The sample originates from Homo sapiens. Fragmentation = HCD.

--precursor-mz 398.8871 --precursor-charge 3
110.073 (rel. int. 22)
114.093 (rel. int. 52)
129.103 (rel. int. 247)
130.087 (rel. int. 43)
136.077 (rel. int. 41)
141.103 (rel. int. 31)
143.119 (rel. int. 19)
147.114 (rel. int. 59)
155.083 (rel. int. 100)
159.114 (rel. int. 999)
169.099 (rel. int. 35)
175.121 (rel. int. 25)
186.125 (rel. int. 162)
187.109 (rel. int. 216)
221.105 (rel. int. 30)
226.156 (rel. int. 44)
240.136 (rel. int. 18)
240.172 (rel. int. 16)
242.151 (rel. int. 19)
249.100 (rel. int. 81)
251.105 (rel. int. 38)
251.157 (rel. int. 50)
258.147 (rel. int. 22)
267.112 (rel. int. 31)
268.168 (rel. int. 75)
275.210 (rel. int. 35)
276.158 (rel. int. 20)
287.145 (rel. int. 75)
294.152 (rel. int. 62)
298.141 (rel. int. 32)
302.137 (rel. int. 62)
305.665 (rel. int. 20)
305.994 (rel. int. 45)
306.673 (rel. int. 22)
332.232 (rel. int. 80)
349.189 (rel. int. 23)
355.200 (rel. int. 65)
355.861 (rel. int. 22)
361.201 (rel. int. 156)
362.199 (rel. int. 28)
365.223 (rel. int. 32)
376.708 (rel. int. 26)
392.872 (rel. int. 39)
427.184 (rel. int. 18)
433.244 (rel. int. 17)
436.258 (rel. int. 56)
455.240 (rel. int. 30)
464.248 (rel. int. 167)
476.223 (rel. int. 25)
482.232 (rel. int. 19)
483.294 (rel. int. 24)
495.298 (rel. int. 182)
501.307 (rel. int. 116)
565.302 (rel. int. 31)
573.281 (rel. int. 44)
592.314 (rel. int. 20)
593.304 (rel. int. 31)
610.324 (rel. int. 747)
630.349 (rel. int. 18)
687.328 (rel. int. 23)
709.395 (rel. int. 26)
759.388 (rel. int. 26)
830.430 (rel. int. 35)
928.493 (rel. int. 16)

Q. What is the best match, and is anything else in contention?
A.
  ERLSVDYGKK (confidence 90%)

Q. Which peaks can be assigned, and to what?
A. 147.114 y1, 275.210 y2, 332.232 y3, 495.298 y4, 610.324 y5, 305.665 y5²⁺, 709.395 y6, 355.200 y6²⁺, 129.103 y1-H2O, 130.087 y1-NH3, 592.314 y5-H2O, 593.304 y5-NH3, 302.137 internal-SVD, 349.189 internal-YGK, 136.077 immonium Y